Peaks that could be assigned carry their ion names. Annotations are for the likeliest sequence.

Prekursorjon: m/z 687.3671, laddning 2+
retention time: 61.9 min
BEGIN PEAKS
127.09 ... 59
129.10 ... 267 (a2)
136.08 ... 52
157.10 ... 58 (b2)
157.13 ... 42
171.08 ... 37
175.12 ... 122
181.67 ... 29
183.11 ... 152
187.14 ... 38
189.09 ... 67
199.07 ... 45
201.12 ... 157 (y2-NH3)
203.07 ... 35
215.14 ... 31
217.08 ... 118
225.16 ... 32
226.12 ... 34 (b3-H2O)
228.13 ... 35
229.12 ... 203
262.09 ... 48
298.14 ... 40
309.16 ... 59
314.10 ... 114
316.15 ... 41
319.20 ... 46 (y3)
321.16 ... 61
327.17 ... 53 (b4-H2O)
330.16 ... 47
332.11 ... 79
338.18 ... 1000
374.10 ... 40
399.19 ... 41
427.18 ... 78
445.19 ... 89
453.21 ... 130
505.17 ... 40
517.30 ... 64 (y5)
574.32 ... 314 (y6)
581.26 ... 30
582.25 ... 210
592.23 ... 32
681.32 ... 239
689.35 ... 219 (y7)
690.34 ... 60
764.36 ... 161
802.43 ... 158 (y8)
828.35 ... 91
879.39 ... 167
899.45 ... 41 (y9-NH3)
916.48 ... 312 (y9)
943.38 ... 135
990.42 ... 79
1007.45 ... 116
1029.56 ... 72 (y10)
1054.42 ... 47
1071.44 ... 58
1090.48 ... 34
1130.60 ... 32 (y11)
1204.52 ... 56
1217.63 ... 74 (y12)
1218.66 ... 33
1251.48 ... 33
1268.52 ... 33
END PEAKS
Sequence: GVSTLNLDGPTTAK
ID confidence: almost certain
Alternative assignments: none found
Modifications: none
Chemical formula: C58H100N16O22
Precursor error: -0.1 ppm
Intensity explained: 29%
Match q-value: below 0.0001
Source protein: Phosphate-binding protein PstS 2 (pstS2, P9WGT9)
Position in protein: 141-154

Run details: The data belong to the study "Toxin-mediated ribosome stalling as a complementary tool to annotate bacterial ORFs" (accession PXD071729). The sample analysed here came from Mycobacterium tuberculosis H37Rv. Digestion of the proteins employed trypsin. Instrument | Orbitrap Eclipse.